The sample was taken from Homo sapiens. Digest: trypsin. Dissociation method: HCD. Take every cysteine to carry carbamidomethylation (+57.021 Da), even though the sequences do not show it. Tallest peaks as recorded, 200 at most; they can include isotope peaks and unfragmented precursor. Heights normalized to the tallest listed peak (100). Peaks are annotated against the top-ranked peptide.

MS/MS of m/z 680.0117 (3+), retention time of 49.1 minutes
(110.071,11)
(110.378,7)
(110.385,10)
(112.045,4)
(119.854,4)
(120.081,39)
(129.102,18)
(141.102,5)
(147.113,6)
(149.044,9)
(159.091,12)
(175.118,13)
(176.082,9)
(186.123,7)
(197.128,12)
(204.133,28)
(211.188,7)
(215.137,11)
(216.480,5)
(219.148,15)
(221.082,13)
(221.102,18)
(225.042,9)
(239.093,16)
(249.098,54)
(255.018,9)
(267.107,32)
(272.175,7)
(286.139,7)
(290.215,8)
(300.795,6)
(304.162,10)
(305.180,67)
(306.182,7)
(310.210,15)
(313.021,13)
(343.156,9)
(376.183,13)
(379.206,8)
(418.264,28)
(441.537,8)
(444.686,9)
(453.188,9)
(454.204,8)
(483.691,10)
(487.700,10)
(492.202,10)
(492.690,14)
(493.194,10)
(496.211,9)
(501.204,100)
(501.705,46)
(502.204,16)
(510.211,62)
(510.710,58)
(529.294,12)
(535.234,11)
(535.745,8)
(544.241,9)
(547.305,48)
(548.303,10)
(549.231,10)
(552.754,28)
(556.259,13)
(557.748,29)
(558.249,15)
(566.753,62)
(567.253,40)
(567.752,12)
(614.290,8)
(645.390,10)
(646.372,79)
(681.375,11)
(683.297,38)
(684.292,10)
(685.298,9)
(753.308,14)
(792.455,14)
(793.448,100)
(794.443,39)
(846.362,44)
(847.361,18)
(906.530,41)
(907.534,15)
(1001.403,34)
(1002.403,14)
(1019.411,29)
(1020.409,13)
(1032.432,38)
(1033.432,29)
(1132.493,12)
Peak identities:
mz,ion
110.071,imm(H)
120.081,imm(F)
129.102,y1-H2O
147.113,y1
186.123,y2-H2O
197.128,internal-IT-H2O
204.133,y2
215.137,internal-IT
249.098,b2-H2O
267.107,b2
305.180,y3
306.182,y3+i
343.156,b6-H2O^2
376.183,internal-FVQ[Deamidated]
418.264,y4
453.188,b8^2
501.204,b9-H2O^2
501.705,b9-H2O^2+i
502.204,b9-H2O^2+2i
510.211,b9^2
510.710,b9^2+i
529.294,y5-H2O
547.305,y5
556.259,b5-H2O
557.748,b10-H2O^2
558.249,b10-H2O^2+i
566.753,b10^2
567.253,b10^2+i
567.752,b10^2+2i
614.290,b11-H2O^2
646.372,y6
793.448,y7
906.530,y8
907.534,y8+i
1001.403,b9-H2O
1002.403,b9-H2O+i
1019.411,b9
1020.409,b9+i
1132.493,b10
Peptide call: EHLGHESDNLLFVQ[Deamidated]ITGK
Chance of being right: 99%
Other possibilities: none close
Calculated monoisotopic mass: 2037.0167 Da
Precursor mass error: -1.7 ppm
Taxon: Homo sapiens
Precursor neutral mass: 2037.013 Da